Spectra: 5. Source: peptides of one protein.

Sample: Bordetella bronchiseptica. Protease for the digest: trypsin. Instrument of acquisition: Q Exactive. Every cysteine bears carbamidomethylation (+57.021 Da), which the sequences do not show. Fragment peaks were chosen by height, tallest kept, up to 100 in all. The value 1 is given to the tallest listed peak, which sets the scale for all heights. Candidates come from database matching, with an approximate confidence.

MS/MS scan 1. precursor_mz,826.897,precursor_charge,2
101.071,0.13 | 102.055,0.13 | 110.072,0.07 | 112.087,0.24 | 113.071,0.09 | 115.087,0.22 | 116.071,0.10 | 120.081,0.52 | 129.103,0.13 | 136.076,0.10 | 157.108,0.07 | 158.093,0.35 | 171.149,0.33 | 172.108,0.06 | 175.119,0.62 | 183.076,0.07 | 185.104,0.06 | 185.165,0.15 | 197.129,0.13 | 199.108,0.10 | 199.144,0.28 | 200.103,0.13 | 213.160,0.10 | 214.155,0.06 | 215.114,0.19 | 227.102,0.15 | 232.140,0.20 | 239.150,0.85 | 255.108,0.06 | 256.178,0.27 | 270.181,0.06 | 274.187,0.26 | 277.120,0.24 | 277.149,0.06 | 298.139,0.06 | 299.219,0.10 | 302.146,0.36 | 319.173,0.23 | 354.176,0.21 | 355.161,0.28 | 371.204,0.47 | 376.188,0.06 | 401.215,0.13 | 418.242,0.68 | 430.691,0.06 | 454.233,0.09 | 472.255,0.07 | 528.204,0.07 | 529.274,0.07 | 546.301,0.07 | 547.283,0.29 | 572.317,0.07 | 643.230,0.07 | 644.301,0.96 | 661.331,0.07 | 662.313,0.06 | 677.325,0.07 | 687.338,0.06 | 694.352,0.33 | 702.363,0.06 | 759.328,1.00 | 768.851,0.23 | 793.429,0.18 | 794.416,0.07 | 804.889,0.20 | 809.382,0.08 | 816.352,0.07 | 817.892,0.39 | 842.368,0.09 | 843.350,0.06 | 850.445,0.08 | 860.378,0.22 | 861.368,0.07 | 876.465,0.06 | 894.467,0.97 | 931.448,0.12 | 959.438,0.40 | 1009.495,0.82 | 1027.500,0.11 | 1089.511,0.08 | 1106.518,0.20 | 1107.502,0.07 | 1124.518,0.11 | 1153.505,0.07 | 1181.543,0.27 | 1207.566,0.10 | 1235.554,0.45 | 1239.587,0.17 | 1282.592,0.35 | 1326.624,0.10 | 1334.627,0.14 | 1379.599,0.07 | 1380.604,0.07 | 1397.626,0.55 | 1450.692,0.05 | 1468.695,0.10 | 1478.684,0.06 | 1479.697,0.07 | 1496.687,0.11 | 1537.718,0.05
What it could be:
1. VRDTGDDTVFEVSGR (prob. 99%)
Peak assignments: 175.119 (y1), 232.140 (y2), 319.173 (y3), 418.242 (y4), 547.283 (y5), 694.352 (y6), 793.429 (y7), 894.467 (y8), 1009.495 (y9), 1124.518 (y10), 1181.543 (y11), 1282.592 (y12), 1397.626 (y13), 256.178 (b2), 371.204 (b3), 472.255 (b4), 529.274 (b5), 644.301 (b6), 759.328 (b7), 860.378 (b8), 430.691 (b8^2+), 959.438 (b9), 1106.518 (b10), 1235.554 (b11), 1334.627 (b12), 1478.684 (b14), 157.108 (y1-H2O), 158.093 (y1-NH3), 215.114 (y2-NH3), 302.146 (y3-NH3), 401.215 (y4-NH3), 677.325 (y6-NH3), 876.465 (y8-H2O), 1107.502 (y10-NH3), 1379.599 (y13-H2O), 1380.604 (y13-NH3), 768.851 (y14-NH3^2+), 239.150 (b2-NH3), 354.176 (b3-NH3), 842.368 (b8-H2O), 843.350 (b8-NH3), 931.448 (a9), 1207.566 (a11), 1450.692 (a14), 817.892 (precursor-H2O^2+), 277.120 (int(FE)), 376.188 (int(VFE)), 102.055 (E immonium), 112.087 (R-NH3 immonium), 120.081 (F immonium), 1479.697 (b14 isotope)

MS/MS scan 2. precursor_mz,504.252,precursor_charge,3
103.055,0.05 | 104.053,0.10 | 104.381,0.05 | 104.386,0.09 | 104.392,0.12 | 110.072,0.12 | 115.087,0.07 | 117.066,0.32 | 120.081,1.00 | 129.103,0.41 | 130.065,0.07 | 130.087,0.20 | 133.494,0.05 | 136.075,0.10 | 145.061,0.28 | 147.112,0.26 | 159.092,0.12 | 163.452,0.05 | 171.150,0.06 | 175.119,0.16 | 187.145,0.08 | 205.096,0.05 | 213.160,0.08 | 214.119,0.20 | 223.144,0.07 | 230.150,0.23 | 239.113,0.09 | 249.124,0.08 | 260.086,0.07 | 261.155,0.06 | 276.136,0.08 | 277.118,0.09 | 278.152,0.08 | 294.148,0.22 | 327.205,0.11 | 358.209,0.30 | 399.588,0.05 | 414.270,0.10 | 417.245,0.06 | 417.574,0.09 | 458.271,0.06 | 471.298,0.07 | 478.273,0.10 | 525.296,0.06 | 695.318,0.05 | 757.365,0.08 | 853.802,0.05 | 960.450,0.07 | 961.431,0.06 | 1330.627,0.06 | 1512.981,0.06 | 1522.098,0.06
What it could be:
1. SGDMRPLFEAIM(ox)K (prob. 99%)
Peak assignments: 147.112 (y1), 294.148 (y2), 478.273 (y4), 145.061 (b2), 260.086 (b3), 757.365 (b7), 129.103 (y1-H2O), 130.087 (y1-NH3), 230.150 (y2-CH4SO), 276.136 (y2-H2O), 277.118 (y2-NH3), 414.270 (y4-CH4SO), 117.066 (a2), 104.053 (M immonium), 120.081 (F immonium)

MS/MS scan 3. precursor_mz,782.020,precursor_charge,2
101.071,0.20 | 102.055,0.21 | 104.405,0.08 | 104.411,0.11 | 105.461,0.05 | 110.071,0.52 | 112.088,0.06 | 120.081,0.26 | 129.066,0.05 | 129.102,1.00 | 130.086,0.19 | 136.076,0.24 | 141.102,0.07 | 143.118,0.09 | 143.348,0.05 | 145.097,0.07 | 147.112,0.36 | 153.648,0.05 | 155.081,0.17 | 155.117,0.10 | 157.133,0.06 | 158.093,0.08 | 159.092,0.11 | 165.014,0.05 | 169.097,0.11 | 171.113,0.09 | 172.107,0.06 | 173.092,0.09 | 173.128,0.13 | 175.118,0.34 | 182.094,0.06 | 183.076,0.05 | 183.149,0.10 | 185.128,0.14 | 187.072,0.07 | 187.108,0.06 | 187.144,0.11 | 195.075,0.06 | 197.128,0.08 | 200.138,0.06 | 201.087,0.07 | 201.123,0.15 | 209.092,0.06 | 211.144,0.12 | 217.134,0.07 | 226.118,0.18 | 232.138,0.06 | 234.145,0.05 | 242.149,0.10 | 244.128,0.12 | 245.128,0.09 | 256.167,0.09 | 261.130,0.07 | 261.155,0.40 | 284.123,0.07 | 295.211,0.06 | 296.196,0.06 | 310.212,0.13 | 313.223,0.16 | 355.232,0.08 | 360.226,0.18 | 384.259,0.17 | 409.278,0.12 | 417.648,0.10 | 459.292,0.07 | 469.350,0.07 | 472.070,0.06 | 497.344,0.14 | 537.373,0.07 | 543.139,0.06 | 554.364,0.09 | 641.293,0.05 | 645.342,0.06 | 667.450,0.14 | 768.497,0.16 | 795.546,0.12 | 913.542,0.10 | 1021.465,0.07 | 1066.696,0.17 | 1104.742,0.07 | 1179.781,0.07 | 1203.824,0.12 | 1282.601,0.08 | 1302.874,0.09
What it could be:
1. KALALGLKPIVVVNK (prob. 99%)
Peak assignments: 147.112 (y1), 261.155 (y2), 360.226 (y3), 459.292 (y4), 768.497 (y7), 1066.696 (y10), 1179.781 (y11), 200.138 (b2), 313.223 (b3), 384.259 (b4), 497.344 (b5), 554.364 (b6), 667.450 (b7), 795.546 (b8), 1104.742 (b11), 1203.824 (b12), 1302.874 (b13), 129.102 (y1-H2O), 130.086 (y1-NH3), 244.128 (y2-NH3), 295.211 (b3-H2O), 296.196 (b3-NH3), 469.350 (a5), 242.149 (int(ALG)), 256.167 (int(ALA)), 310.212 (int(PIV)), 355.232 (int(LALG)), 409.278 (int(PIVV))

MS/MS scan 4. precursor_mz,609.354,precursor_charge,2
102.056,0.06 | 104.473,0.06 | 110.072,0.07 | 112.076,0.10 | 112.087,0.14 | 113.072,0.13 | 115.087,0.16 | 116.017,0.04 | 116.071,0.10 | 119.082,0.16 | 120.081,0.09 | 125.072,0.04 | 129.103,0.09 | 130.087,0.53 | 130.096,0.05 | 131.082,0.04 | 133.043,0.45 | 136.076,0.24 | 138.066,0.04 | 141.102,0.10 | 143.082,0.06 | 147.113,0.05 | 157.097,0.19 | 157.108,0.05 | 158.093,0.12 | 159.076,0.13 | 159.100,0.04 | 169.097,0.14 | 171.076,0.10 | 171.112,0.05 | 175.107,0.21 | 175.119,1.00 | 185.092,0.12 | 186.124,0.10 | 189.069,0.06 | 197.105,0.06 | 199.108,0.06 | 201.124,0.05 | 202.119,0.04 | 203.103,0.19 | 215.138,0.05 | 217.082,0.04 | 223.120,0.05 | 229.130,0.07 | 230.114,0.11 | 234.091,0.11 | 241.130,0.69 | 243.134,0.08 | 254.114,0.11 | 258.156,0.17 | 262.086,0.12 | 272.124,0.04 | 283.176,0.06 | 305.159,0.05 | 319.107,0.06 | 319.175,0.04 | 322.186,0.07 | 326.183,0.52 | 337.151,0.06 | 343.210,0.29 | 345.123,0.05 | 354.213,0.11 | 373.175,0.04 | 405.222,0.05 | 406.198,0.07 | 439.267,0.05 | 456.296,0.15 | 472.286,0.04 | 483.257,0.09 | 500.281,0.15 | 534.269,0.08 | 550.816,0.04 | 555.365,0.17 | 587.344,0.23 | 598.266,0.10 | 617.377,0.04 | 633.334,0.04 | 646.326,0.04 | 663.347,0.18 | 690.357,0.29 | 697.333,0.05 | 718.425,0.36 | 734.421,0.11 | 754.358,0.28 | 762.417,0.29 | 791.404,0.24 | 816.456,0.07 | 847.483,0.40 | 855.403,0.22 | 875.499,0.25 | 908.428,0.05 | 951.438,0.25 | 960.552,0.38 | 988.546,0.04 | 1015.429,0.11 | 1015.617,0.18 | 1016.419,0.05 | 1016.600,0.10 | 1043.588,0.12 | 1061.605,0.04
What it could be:
1. TRLEYVIPAR (prob. 99%)
Peak assignments: 175.119 (y1), 343.210 (y3), 456.296 (y4), 555.365 (y5), 718.425 (y6), 960.552 (y8), 258.156 (b2), 500.281 (b4), 663.347 (b5), 762.417 (b6), 875.499 (b7), 1043.588 (b9), 157.108 (y1-H2O), 158.093 (y1-NH3), 229.130 (y2-NH3), 326.183 (y3-NH3), 439.267 (y4-NH3), 241.130 (b2-NH3), 354.213 (b3-NH3), 483.257 (b4-NH3), 646.326 (b5-NH3), 472.286 (a4), 734.421 (a6), 141.102 (int(PA-CO)), 169.097 (int(PA)), 215.138 (int(LE-CO)), 243.134 (int(LE)), 406.198 (int(LEY)), 102.056 (E immonium), 112.087 (R-NH3 immonium), 136.076 (Y immonium)
Probably co-isolated: TTCTGVEM(ox)FR [z=2] - 203.103 (b2), 322.186 (y2), 598.266 (y4), 697.333 (y5), 754.358 (y6), 855.403 (y7), 1015.429 (y8)

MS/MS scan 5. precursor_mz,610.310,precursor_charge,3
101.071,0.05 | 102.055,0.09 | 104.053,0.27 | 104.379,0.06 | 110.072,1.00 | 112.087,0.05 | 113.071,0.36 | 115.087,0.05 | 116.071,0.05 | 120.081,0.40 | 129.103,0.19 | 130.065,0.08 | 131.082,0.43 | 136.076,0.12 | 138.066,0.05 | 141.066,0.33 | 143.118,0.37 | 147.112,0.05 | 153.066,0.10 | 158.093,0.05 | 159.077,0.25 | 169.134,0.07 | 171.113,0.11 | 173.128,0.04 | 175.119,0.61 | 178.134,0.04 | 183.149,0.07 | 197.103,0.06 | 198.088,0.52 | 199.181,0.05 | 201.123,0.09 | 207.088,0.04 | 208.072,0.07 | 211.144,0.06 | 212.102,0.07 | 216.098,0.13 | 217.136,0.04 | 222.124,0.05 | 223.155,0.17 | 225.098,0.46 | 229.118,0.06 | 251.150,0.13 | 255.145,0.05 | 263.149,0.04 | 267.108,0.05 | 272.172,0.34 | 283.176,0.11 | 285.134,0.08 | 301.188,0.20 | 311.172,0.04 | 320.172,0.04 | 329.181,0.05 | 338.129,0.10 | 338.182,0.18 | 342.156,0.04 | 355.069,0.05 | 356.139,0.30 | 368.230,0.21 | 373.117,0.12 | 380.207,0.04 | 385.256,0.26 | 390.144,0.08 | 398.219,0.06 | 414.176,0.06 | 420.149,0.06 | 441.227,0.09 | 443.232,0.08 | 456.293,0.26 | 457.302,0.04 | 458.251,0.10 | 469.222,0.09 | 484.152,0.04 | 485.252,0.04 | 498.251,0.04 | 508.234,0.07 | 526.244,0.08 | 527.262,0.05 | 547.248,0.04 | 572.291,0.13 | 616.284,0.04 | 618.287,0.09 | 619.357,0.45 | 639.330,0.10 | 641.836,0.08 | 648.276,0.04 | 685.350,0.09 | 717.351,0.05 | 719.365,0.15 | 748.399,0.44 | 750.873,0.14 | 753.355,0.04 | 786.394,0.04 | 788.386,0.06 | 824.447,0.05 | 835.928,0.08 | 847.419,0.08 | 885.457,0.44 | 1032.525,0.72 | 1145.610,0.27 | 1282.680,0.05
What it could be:
1. GTGLMSHIFHEYAPLR (prob. 98%)
Peak assignments: 175.119 (y1), 385.256 (y3), 456.293 (y4), 619.357 (y5), 748.399 (y6), 885.457 (y7), 443.232 (y7^2+), 1032.525 (y8), 1145.610 (y9), 1282.680 (y10), 641.836 (y10^2+), 685.350 (y11^2+), 750.873 (y12^2+), 835.928 (y14^2+), 159.077 (b2), 216.098 (b3), 329.181 (b4), 547.248 (b6), 158.093 (y1-NH3), 368.230 (y3-NH3), 141.066 (b2-H2O), 198.088 (b3-H2O), 311.172 (b4-H2O), 131.082 (a2), 301.188 (a4), 143.118 (int(GL-CO)), 171.113 (int(GL)), 183.149 (int(PL-CO)), 197.103 (int(SH-CO)), 207.088 (int(SH-H2O)), 211.144 (int(PL)), 223.155 (int(HI-CO)), 225.098 (int(SH)), 251.150 (int(HI)), 267.108 (int(HE)), 285.134 (int(FH)), 320.172 (int(SHI-H2O)), 338.129 (int(MSH-H2O)), 338.182 (int(SHI)), 356.139 (int(MSH)), 398.219 (int(HIF)), 414.176 (int(FHE)), 469.222 (int(LMSH)), 485.252 (int(SHIF)), 527.262 (int(IFHE)), 102.055 (E immonium), 104.053 (M immonium), 110.072 (H immonium), 112.087 (R-NH3 immonium), 120.081 (F immonium), 136.076 (Y immonium)

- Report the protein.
  Large ribosomal subunit assembly factor BipA (typA, A0ABR4RCL0).

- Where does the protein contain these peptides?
  KALALGLKPIVVVNK (115-129), SGDMRPLFEAIMK (180-192), VRDTGDDTVFEVSGR (348-362), TRLEYVIPAR (438-447), GTGLMSHIFHEYAPLR (462-477).

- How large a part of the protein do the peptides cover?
  Out of 606 residues, 69; that is 11%.